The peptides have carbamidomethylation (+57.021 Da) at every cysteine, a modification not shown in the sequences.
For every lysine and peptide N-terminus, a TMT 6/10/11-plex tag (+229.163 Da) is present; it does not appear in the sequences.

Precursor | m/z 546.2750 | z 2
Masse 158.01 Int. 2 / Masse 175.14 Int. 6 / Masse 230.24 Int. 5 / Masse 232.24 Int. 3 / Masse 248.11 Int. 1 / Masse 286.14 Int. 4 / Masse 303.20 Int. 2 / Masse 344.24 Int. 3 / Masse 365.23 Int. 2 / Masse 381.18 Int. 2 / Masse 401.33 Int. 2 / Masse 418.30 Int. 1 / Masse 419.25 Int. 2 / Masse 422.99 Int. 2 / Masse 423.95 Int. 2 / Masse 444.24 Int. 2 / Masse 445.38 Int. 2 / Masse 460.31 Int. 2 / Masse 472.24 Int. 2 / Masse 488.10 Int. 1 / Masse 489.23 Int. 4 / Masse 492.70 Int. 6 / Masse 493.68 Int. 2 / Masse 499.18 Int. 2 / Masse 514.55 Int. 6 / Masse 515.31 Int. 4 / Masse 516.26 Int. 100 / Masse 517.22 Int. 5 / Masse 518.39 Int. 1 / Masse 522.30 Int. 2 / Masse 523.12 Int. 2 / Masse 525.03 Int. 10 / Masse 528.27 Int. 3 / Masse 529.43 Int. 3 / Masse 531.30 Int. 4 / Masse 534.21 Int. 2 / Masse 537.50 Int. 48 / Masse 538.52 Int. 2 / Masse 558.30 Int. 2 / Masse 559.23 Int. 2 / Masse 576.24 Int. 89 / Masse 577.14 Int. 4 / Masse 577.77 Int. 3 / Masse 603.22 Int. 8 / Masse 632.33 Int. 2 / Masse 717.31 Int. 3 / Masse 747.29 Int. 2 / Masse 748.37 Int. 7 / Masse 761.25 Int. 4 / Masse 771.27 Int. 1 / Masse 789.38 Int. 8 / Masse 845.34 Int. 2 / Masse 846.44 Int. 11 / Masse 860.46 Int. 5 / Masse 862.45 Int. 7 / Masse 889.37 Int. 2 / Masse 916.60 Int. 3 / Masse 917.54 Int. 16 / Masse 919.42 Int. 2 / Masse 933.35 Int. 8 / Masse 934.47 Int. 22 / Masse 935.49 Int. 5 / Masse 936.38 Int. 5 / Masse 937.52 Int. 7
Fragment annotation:
mz,ion
175.14,y1
303.20,y3
489.23,y4
576.24,y5
748.37,y7
344.24,b1
516.26,b3
603.22,b4
789.38,b5
846.44,b6
917.54,b7
286.14,y3-NH3
472.24,y4-NH3
558.30,y5-H2O
559.23,y5-NH3
499.18,b3-NH3
537.50,parent-H2O++
517.22,b3 M+1
577.14,y5 M+1
Best hit: NGDSWGAR - secure
Explained intensity: 67% | Bond coverage: 6 of 7 | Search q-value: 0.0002 | From protein: Nucleolar and coiled-body phosphoprotein 1 (PAPYR_858, A0ABQ8USZ7) | Neutral mass: 1090.535 Da | Stretches of unproven order: G2-D3

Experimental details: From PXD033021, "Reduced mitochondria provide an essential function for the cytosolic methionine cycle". Organism: Paratrimastix pyriformis. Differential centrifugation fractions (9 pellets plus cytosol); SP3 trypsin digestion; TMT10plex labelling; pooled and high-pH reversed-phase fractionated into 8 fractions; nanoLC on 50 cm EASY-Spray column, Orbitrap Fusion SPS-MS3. Recorded for this sample: material: cells; tmt channels: differential centrifugation subcellular fractions (LOPIT). Digest: trypsin. MS/MS on Orbitrap Fusion, fragmentation by CID. Low-resolution MS/MS; allow 0.5 m/z on fragment masses.